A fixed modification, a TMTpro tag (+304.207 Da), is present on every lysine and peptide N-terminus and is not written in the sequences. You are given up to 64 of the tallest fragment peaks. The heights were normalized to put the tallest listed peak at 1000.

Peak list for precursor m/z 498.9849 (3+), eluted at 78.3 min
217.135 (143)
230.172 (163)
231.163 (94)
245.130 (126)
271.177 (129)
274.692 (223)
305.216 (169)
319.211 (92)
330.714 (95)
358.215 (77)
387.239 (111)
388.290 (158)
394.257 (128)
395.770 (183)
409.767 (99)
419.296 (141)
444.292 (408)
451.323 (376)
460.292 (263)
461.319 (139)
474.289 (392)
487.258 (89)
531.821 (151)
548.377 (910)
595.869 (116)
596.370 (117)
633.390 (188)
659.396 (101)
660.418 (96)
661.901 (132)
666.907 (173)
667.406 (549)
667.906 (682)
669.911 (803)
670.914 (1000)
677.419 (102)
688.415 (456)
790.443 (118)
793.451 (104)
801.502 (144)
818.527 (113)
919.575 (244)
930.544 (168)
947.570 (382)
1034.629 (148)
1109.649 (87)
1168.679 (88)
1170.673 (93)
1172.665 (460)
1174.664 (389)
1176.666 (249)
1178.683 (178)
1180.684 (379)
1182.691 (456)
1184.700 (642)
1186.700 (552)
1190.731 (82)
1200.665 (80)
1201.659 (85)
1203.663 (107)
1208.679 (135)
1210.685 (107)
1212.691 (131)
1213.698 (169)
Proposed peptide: RPFLEPK, high
Error: +7.6 ppm; Intensity explained: 30%; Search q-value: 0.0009; Protein's organism: Mus musculus; Neutral mass: 1493.933 Da; Order not shown by the fragments: P2-L4
Matched peaks: b1++ 231.163; b2-NH3++ 271.177; y2++ 274.692; cleaved tag 305.216; int(PFL) 358.215; y4-NH3++ 387.239; b4++ 409.767; y1+ 451.323; b1+ 461.319; b5++ 474.289; int(PFLE) 487.258; y2+ 548.377; y3+ 677.419; b3-NH3+ 688.415; b4-NH3+ 801.502; b4+ 818.527; a5+ 919.575; b5-NH3+ 930.544; b5+ 947.570; y6+ 1034.629

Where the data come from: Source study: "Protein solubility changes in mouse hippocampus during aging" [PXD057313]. Organism of origin: Mus musculus. Recorded for this sample: run type: fraction series; material: hippocampus; fraction: 14. Proteolytic enzyme: trypsin. Instrument: Orbitrap Exploris 480, HCD.